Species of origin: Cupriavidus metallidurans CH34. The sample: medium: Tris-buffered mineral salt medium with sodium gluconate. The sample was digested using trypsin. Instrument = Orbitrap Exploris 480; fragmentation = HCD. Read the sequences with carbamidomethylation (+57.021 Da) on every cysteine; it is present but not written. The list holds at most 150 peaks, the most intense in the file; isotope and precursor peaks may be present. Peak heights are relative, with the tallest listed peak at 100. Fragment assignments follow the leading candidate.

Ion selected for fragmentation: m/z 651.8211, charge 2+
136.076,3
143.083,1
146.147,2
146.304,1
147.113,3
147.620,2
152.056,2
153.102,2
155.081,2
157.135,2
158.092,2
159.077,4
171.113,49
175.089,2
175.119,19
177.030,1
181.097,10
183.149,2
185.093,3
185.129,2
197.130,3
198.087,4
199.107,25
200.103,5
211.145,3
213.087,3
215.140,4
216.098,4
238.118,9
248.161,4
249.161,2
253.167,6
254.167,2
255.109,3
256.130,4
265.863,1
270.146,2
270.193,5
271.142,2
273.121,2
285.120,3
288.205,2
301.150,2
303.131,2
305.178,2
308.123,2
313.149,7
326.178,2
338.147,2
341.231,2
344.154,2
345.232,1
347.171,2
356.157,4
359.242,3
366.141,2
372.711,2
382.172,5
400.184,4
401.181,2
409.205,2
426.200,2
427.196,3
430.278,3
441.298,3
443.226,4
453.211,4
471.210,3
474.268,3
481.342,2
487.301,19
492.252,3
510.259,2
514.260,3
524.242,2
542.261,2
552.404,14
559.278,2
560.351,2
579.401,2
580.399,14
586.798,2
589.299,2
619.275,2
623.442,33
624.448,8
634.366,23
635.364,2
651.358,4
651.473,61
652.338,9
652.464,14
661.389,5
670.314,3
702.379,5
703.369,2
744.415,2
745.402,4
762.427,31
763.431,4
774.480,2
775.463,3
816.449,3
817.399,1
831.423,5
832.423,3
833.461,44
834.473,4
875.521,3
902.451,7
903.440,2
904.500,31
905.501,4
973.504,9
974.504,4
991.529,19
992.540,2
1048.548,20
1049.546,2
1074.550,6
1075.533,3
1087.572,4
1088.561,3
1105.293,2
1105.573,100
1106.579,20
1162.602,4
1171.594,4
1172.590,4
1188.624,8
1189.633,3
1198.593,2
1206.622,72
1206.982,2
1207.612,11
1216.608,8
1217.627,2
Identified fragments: 175.119: y1 | 345.232: y3 | 474.268: y4 | 589.299: y5 | 702.379: y6 | 831.423: y7 | 902.451: y8 | 973.504: y9 | 1074.550: y10 | 1171.594: y11 | 401.181: b4 | 158.092: y1-NH3 | 443.226: y8-NH3^2 | 832.423: y7 M+1 | 974.504: y9 M+1 | 1172.590: y11 M+1
Interpretation: MPTAAELDEAVR
Est. probability: 90%
Competing matches: none found
Molecular formula: C54H91N15O20S | Precursor mass error: -0.7 ppm | Explained intensity: 8% | Bonds covered: 10 of 11 | From protein: Threonylcarbamoyl-AMP synthase (Rmet_0507, Q1LR33) | Order taken from the database: A10-V11